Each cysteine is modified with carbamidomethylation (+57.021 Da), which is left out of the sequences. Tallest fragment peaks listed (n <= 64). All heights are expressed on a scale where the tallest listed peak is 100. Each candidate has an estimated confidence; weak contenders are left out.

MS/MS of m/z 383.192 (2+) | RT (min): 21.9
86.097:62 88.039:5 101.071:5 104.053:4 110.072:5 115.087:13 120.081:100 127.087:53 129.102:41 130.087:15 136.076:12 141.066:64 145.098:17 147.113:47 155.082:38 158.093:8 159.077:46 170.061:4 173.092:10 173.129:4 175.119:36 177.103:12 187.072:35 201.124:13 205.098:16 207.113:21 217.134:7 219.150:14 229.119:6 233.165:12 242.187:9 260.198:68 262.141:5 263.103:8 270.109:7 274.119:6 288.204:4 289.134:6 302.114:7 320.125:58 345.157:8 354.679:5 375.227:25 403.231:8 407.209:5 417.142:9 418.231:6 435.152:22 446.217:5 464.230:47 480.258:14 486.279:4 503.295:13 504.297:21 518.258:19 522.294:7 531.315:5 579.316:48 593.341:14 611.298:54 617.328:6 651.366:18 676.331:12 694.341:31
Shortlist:
- ADGFDLK (confidence 0.99)
Elemental formula: C34H52N8O12
Calculated mass: 764.3705 Da
Share of listed intensity explained: 48%
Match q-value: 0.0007
Order taken from the database: none
Matched peaks:
mz,ion
147.113,y1
260.198,y2
375.227,y3
522.294,y4
579.316,y5
694.341,y6
187.072,b2
129.102,y1-18
130.087,y1-17
242.187,y2-18
676.331,y6-18
159.077,a2
320.125,internal DGF
435.152,internal DGFD
86.097,imm L/I
88.039,imm D
120.081,imm F

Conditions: Sample species: Arabidopsis thaliana. The sample: material: whole seedlings; time: 11 days old. The protease used was trypsin. These are HCD spectra acquired on Orbitrap Fusion Lumos.